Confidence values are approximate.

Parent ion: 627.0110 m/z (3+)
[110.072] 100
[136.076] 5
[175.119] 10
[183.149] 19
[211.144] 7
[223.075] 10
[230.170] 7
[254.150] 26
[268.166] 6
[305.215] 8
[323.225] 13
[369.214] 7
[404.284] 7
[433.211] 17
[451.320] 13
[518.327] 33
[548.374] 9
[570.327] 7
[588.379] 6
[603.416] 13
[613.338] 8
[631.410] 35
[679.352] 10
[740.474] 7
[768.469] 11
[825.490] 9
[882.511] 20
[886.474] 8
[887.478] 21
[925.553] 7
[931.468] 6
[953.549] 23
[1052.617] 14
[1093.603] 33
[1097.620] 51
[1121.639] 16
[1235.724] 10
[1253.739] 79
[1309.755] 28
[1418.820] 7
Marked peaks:
223.075: y2+
433.211: y4+
404.284: b1+
518.327: b2+
631.410: b3+
768.469: b4+
825.490: b5+
882.511: b6+
953.549: b7+
1052.617: b8+
570.327: b9++
1309.755: b11+
369.214: y4-CH4SO+
1121.639: b9-H2O+
603.416: a3+
740.474: a4+
925.553: a7+
183.149: PI-CO internal
211.144: PI internal
268.166: PIG internal
110.072: Imm-H
305.215: tag ion
Best candidate: (+304.21)-VNIHGGAVSLGHPIGM(+15.99) (confidence 95%)
Mods: a TMTpro tag on the N-terminus and oxidation on M16
Elemental formula: C76[13C]7H136N22[15N]2O23S
Mass error: +0.3 ppm
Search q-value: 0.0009
Organism: Python bivittatus
Precursor neutral mass: 1878.011 Da
Cleavage: one end was not made by the enzyme
Order taken from the database: L10-G11, P13-I14, G15-M16

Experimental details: Sample origin: Python bivittatus. Sample details: material: heart ventricle tissue; mixed: pooled feeding timepoints (TMT multiplex). Digestion protease: trypsin. Acquisition was done on Q Exactive HF-X. Where isotope peaks gave a fragment's charge, it was converted to its singly charged m/z.